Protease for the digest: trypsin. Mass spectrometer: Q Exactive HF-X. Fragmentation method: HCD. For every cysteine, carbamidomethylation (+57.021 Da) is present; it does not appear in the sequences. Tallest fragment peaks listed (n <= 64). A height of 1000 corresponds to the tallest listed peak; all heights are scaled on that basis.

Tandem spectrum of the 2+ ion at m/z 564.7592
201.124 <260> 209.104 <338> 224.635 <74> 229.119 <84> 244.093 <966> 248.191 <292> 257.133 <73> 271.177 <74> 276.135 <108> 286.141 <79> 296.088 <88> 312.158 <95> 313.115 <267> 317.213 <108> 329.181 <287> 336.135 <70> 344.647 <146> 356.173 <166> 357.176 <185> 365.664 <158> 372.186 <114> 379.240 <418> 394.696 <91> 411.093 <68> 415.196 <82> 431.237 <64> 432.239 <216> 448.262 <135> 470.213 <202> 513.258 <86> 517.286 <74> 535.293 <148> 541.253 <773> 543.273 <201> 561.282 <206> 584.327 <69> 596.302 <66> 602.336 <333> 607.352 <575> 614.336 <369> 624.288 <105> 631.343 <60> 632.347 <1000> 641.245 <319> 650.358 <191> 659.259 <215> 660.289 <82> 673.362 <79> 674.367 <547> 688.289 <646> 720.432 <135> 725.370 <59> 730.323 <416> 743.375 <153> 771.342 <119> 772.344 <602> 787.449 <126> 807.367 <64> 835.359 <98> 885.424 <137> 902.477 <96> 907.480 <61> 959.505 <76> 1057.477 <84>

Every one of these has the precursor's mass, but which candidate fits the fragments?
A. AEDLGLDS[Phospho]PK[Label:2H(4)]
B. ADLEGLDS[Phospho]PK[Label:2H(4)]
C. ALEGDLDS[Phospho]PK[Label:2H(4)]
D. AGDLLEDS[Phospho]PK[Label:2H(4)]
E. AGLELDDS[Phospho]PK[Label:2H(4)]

The answer is D. Matched b and y ion counts: 3 for A, 3 for B, 3 for C, 7 for D and 3 for E.

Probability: 99%
Identified fragments: b3 (244.093), y6 (772.344), y6-H3PO4 (674.367), y5-H2O (641.245), y2 (248.191), a4 (329.181), y4-H3PO4 (432.239), y5 (659.259), y5-H3PO4 (561.282), b4 (357.176), y7 (885.424), y7-H3PO4 (787.449), y3-H3PO4 (317.213), y8-H3PO4 (902.477), y9 (1057.477), int(GDL) (286.141), y9-H3PO4 (959.505)